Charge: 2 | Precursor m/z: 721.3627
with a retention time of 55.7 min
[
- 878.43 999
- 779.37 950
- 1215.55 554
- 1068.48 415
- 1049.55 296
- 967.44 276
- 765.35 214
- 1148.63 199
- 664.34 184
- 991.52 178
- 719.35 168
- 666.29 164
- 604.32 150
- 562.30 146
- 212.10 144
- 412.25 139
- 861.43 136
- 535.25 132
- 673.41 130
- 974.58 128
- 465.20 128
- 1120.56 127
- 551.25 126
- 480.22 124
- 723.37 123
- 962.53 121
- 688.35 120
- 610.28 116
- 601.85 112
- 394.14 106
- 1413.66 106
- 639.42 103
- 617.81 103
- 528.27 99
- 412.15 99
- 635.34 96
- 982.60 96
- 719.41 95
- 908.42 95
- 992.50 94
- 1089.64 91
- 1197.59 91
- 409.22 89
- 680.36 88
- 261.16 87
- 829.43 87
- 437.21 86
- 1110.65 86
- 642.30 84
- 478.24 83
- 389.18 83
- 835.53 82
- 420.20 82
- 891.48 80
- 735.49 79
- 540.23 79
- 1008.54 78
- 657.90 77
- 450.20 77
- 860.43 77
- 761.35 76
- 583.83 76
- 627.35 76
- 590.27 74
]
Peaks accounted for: 610.28 = y5 | 723.37 = y6 +I | 967.44 = y8 +DE | 1068.48 = y9 +T | 1215.55 = y10 +F
Matches:
#1 LLFTDEINDSFK (confidence 90%)
Monoisotopic mass: 1440.7137 Da; Mass error: -2.0 ppm; Explained intensity: 15%; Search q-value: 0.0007; Measured neutral mass: 1440.711 Da; Order not shown by the fragments: D5-E6, N8-K12

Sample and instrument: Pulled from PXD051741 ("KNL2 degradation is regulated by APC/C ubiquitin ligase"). The sample derives from Arabidopsis thaliana. Proteins were digested with trypsin. For these measurements the instrument was maXis.